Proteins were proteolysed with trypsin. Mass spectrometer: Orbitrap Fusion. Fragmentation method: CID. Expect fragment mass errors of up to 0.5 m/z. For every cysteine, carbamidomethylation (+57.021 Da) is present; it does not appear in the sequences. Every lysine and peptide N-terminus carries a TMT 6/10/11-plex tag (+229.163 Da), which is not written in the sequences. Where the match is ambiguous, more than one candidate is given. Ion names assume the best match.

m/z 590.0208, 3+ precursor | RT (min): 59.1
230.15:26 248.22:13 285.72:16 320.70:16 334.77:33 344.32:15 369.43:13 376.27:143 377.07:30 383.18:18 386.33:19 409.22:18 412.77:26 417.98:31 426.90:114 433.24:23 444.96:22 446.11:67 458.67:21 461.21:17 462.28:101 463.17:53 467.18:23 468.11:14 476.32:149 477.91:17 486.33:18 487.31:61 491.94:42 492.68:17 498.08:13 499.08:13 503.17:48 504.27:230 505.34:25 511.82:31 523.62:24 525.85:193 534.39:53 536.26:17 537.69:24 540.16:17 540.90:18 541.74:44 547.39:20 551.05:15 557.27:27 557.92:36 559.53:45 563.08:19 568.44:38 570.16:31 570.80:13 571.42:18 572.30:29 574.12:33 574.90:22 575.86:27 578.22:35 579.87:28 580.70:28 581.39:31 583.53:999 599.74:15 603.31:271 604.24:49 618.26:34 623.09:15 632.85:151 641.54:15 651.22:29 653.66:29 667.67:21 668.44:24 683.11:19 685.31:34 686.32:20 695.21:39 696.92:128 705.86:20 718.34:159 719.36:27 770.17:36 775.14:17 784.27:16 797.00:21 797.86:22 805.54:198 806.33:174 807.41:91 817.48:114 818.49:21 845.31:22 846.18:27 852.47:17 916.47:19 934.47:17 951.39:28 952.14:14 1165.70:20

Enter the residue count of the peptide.
Its length is 12 residues.

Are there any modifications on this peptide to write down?
No modification to report.

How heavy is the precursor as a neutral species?
1767.041 Da, calculated as (m/z − 1.00728) × 3.

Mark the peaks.
376.27 [y1], 377.07 [y1 iso1], 426.90 [b6^2], 476.32 [b7^2], 487.31 [y2-NH3], 504.27 [y2], 505.34 [y2 iso1], 525.85 [b8^2], 583.53 [b9^2], 603.31 [y3], 604.24 [y3 iso1], 632.85 [b10^2], 668.44 [b4], 696.92 [b11^2], 718.34 [y4], 719.36 [y4 iso1], 817.48 [y5], 818.49 [y5 iso1], 852.47 [b6]

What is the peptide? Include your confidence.
RPGQPSVVDVQK (prob. 99%)